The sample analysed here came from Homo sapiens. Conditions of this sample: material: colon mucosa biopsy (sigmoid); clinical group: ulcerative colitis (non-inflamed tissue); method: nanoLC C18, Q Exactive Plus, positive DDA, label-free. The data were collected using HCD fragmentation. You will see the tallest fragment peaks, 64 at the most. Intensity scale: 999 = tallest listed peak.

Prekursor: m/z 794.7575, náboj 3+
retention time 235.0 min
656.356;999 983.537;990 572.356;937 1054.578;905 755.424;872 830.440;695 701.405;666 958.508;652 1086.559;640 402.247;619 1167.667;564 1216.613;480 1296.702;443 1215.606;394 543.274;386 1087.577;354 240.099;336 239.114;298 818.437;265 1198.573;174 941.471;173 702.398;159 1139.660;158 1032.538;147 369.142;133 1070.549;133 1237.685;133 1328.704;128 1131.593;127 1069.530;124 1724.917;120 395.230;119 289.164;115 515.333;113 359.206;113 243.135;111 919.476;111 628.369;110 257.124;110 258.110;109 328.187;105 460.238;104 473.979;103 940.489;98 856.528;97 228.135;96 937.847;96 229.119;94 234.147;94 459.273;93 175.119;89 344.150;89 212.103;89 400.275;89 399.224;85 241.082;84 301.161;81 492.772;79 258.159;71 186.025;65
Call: RTPMGIVLDALEQQEEGINRL
Probability correct: 99%
Chemical formula: C101H172N30O34S | Precursor mass error: +5.6 ppm | Protein's organism: Homo sapiens
Annotated peaks:
m/z 228.135: int IN
m/z 229.119: int LD
m/z 240.099: int EQ-H2O
m/z 243.135: int LE
m/z 257.124: int QQ
m/z 258.110: int EQ
m/z 258.159: b2
m/z 328.187: int VLD
m/z 399.224: int VLDA
m/z 402.247: y3
m/z 515.333: y4
m/z 543.274: b5
m/z 572.356: y5
m/z 656.356: b6
m/z 701.405: y6
m/z 755.424: b7
m/z 830.440: y7
m/z 940.489: y8-H2O
m/z 941.471: y8-NH3
m/z 958.508: y8
m/z 983.537: b9
m/z 1054.578: b10
m/z 1069.530: y9-NH3
m/z 1086.559: y9
m/z 1139.660: a11
m/z 1167.667: b11
m/z 1198.573: y10-NH3
m/z 1215.606: y10
m/z 1216.613: y10 isotope
m/z 1296.702: b12
m/z 1328.704: y11